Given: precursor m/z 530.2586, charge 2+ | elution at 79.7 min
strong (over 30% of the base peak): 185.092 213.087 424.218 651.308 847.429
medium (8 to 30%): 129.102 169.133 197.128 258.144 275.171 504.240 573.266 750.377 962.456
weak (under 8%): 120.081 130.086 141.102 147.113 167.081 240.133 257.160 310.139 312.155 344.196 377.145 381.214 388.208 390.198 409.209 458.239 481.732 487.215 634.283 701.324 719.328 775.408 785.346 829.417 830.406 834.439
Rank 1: PDPVFNDQK (confidence 99%)
PTMs: none; Elemental formula: C47H70N12O16; Calculated monoisotopic mass: 1058.5033 Da; Mass error: -0.6 ppm; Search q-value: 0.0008; Observed mass: 1058.503 Da
Identified fragments: 847.429 is y7, 213.087 is b2, 185.092 is a2, 651.308 is y5, 424.218 is y7^2, 169.133 is internal-PV-CO, 750.377 is y6, 573.266 is internal-PVFND, 962.456 is y8, 197.128 is internal-PV, 275.171 is y2, 258.144 is y2-NH3, 504.240 is y4, 129.102 is y1-H2O, 257.160 is y2-H2O, 830.406 is y7-NH3, 147.113 is y1, 310.139 is b3, 390.198 is y3, 409.209 is b4, 377.145 is internal-FND, 634.283 is y5-NH3, 344.196 is internal-PVF, 312.155 is internal-DPV, 701.324 is internal-PVFNDQ, 130.086 is y1-NH3, 120.081 is immonium F, 785.346 is b7, 458.239 is internal-PVFN, 829.417 is y7-H2O, 381.214 is a4, 481.732 is y8^2, 487.215 is y4-NH3

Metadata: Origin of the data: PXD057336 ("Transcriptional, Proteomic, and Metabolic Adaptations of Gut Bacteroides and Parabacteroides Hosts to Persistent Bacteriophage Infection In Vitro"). The peptides come from proteins digested with trypsin. Fragment spectra were generated by HCD and measured on Orbitrap Exploris 480.